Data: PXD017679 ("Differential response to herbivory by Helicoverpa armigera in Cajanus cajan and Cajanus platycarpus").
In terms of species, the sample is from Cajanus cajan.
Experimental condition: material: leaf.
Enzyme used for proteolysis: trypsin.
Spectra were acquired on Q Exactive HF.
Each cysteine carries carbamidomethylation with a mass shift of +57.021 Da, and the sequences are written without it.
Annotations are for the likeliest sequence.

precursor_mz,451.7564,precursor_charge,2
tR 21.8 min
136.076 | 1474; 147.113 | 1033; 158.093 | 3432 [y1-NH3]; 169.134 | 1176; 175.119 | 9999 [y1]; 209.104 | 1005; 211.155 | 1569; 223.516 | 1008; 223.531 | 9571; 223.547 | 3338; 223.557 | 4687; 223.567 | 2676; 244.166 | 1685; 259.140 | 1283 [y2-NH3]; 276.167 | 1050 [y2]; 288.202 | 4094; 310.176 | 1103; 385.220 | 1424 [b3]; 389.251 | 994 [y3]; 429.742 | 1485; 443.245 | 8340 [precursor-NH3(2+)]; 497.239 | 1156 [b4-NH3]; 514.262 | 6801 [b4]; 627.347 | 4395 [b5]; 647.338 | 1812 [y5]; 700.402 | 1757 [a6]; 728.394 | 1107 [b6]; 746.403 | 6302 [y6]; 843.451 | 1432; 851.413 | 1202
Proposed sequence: RVEELTR, confident
Calculated monoisotopic mass: 901.4981 Da
Explained intensity: 56%
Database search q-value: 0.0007
Observed mass: 901.498 Da
Residues whose order the peaks leave open: none